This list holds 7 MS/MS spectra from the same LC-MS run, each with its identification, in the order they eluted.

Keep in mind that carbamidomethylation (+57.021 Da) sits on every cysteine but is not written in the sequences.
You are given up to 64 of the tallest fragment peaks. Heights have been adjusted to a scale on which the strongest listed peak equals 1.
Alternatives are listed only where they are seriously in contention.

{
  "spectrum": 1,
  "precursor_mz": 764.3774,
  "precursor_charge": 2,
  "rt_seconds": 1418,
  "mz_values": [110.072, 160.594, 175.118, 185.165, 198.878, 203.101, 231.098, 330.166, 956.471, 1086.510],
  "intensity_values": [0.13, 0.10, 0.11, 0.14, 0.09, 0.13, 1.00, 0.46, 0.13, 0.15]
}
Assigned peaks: 231.098 is b2, 330.166 is b3, 956.471 is y8, 203.101 is a2, 110.072 is H immonium, 175.118 is y1
Interpretation: TEVIEGEPM[Oxidation]TLHR
Assignment confidence: highly likely
Other possibilities: none close

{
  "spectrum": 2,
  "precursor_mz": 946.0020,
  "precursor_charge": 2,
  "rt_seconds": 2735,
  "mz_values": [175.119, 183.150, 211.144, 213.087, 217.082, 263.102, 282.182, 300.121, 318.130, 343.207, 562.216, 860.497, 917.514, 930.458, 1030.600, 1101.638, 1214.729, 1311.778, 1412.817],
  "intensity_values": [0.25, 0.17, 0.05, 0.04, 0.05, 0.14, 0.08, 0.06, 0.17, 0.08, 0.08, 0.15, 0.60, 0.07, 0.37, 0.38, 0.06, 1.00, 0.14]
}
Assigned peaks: 1311.778 is y13, 917.514 is y9, 1101.638 is y11, 1030.600 is y10, 175.119 is y1, 318.130 is SET internal, 183.150 is PI-CO internal, 860.497 is y8, 263.102 is b2, 1412.817 is y14, 562.216 is b5-H2O, 282.182 is PIA internal, 300.121 is SET-H2O internal, 1214.729 is y12, 211.144 is PI internal, 217.082 is SE internal
Interpretation: FDSETPIALGTAQGTVKR
Assignment confidence: almost certain
Other possibilities: none close

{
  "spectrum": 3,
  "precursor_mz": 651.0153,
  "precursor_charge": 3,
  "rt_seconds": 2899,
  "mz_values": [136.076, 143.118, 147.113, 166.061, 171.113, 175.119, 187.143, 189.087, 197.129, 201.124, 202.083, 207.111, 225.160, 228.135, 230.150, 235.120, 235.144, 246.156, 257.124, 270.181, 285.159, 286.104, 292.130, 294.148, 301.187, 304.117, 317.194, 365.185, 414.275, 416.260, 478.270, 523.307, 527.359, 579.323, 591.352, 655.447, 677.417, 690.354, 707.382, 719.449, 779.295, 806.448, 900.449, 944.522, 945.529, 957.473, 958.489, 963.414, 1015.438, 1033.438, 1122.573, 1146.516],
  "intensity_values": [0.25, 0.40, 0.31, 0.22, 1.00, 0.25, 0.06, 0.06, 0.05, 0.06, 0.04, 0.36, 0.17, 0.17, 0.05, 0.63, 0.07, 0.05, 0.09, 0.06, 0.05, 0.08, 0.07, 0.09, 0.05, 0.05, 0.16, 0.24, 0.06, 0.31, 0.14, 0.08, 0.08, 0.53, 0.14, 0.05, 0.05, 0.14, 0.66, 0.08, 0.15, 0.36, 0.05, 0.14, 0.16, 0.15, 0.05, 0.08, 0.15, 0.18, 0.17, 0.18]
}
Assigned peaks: 171.113 is b2, 143.118 is a2, 147.113 is y1, 365.185 is y3, 591.352 is y5, 478.270 is y4, 294.148 is y2, 719.449 is y6, 527.359 is y5-CH4SO, 270.181 is b3, 230.150 is y2-CH4SO, 655.447 is y6-CH4SO, 301.187 is y3-CH4SO
Interpretation: VAVPHQDDADALKIIAM[Oxidation]K
Assignment confidence: highly likely
Other possibilities: none close
Likely also present: TSDVQKGDDSIVQYVAAR, 3+, precursor 651.33. Ions: 175.119 is y1, 189.087 is b2, 246.156 is y2, 317.194 is y3, 416.260 is y4, 579.323 is y5, 707.382 is y6, 806.448 is y7, 1033.438 is b10

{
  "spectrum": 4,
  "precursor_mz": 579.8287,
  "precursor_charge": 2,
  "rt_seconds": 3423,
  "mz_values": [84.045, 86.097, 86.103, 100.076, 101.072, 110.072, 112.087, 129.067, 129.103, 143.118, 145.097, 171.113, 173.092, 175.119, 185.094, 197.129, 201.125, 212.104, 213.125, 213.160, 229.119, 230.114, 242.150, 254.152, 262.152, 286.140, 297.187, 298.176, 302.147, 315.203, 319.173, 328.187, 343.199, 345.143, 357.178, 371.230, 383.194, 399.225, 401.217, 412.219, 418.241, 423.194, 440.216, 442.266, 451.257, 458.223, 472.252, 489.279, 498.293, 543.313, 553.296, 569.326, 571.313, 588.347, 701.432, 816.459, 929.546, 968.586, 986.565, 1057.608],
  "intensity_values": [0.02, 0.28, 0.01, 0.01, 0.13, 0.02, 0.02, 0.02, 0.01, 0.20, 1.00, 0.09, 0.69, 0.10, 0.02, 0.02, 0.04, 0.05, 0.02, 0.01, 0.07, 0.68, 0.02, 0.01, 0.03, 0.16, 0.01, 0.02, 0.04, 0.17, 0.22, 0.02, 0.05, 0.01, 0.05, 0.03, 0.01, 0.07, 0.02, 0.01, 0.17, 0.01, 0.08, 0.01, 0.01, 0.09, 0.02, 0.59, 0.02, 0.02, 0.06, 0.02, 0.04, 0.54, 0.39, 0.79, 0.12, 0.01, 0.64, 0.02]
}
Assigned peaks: 145.097 is a2, 816.459 is y8, 173.092 is b2, 230.114 is b3, 986.565 is y10, 489.279 is y5, 588.347 is y6, 701.432 is y7, 86.097 is L/I immonium, 319.173 is y3, 143.118 is GL-CO internal, 315.203 is a4, 418.241 is y4, 286.140 is GLD internal, 101.072 is AG-CO internal, 929.546 is y9, 175.119 is y1, 171.113 is GL internal, 458.223 is b5, 440.216 is b5-H2O, 399.225 is GLDL internal, 229.119 is LD internal, 553.296 is b6-H2O, 212.104 is b3-H2O, 343.199 is b4, 357.178 is AGLD internal, 571.313 is b6, 201.125 is LD-CO internal, 302.147 is y3-NH3, 262.152 is y2, 543.313 is a6, 401.217 is y4-NH3, 242.150 is AGL internal, 1057.608 is y11, 472.252 is y5-NH3, 328.187 is DLV internal, 129.067 is AG internal, 112.087 is R-NH3 immonium, 213.160 is LV internal
Interpretation: TAGLDLVAVGSR
Assignment confidence: almost certain
Other possibilities: none close

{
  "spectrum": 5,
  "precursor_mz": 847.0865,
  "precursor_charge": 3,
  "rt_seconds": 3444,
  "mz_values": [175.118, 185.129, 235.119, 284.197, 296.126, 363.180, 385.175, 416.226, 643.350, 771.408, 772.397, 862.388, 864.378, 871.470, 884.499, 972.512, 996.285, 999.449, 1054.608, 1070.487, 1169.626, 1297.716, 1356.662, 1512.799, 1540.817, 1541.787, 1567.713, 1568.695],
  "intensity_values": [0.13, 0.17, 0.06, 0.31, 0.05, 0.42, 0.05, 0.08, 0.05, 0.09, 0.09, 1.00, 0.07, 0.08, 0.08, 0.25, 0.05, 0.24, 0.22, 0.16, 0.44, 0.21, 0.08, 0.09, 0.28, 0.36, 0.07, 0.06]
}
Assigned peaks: 862.388 is y7, 363.180 is y3, 1540.817 is b15, 972.512 is b9, 999.449 is y8, 1070.487 is y9, 175.118 is y1, 772.397 is b7, 1512.799 is a15, 1356.662 is b13, 871.470 is b8, 1567.713 is y14, 235.119 is HP internal, 385.175 is PSEA internal
Interpretation: SRGELTQVTPSEALAHPTWDMGR
Assignment confidence: highly likely
Other possibilities: none close
Likely also present: IAVLKDGLLQQVGSPR, 2+, precursor 847.50. Ions: 185.129 is b2, 284.197 is b3, 416.226 is y4, 643.350 is y6, 771.408 is y7, 884.499 is y8, 1054.608 is y10, 1169.626 is y11, 1297.716 is y12

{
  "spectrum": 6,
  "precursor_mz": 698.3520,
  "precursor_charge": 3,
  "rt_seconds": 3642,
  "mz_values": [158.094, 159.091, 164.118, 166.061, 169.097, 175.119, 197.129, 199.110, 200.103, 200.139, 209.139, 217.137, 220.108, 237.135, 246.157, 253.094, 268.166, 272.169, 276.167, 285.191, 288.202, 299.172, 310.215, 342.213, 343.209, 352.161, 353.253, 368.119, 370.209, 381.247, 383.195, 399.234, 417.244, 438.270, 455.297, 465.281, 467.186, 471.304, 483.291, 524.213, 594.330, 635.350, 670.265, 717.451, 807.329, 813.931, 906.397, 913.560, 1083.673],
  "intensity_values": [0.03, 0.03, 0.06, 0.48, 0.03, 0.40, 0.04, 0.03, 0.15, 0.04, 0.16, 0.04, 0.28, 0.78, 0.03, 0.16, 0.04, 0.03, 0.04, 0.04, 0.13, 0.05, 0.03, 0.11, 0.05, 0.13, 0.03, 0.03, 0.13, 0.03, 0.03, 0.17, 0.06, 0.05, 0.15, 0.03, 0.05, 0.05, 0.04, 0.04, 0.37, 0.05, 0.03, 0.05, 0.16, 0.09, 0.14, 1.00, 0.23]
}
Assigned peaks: 237.135 is b2, 175.119 is y1, 594.330 is y10++, 209.139 is a2, 906.397 is b9, 352.161 is b3, 813.931 is y15++, 467.186 is b4, 635.350 is y5, 268.166 is PGI internal, 524.213 is b5, 368.119 is HDD internal, 383.195 is PGID internal, 246.157 is y2, 158.094 is y1-NH3
Interpretation: VHDDGPGIDPAIRDELFAR
Assignment confidence: highly likely
Other possibilities: none close
Likely also present: AAGLGLPVFVKPAR, 2+, precursor 698.43. Ions: 200.103 is b3, 343.209 is y3, 370.209 is b5, 471.304 is y4, 483.291 is b6, 913.560 is y8, 1083.673 is y10

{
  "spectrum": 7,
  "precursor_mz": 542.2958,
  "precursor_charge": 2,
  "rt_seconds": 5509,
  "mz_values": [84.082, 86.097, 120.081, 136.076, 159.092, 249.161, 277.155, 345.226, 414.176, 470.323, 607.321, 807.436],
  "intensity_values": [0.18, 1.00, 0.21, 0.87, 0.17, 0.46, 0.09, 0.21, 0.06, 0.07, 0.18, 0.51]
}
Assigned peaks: 86.097 is L/I immonium, 136.076 is Y immonium, 807.436 is y7, 249.161 is a2, 120.081 is F immonium, 345.226 is y3, 607.321 is y5, 277.155 is b2
Interpretation: YLSLFDLGR
Assignment confidence: highly likely
Other possibilities: none close

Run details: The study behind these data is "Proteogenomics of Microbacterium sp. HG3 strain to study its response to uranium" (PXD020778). The sample comes from Microbacterium sp. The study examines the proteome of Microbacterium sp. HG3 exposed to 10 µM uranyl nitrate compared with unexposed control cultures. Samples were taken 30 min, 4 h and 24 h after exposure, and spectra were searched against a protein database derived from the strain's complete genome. Sample conditions: strain: HG3. The sample was digested using trypsin. Measured on Q Exactive HF.